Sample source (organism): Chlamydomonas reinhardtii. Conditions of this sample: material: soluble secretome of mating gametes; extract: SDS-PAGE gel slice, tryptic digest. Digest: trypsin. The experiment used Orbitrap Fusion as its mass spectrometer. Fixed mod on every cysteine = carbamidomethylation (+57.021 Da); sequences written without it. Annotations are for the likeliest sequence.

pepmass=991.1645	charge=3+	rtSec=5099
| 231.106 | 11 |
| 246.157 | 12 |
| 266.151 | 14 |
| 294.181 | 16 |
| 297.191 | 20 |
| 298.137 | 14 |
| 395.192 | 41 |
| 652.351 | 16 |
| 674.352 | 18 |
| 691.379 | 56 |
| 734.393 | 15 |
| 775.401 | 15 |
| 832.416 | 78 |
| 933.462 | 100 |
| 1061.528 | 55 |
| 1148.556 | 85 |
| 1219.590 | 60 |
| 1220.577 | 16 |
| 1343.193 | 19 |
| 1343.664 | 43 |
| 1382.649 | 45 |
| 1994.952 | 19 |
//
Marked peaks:
mz,ion
246.157,y2 +AR
674.352,y6
775.401,y7 +T
832.416,y8 +G
933.462,y9 +T
1061.528,y10 +Q
1148.556,y11 +S
1219.590,y12 +A
1382.649,y13 +Y
1994.952,y19
1343.193,y26(2+)
266.151,int. PPA
294.181,int. PPV
297.191,int. PAK
395.192,int. PPAE
Suggested sequence: SAQPPAEPAKPPVTFAYASQTGTGEEIAR
Confidence: high
Formula: C131H203N35O44 | Calculated monoisotopic mass: 2970.4723 Da | Mass error: -0.2 ppm | Bond coverage: 11 of 28 | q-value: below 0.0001 | From protein: Methionine synthase reductase (CHLRE_16g683550v5, A0A2K3CUX5) | Location: 713-741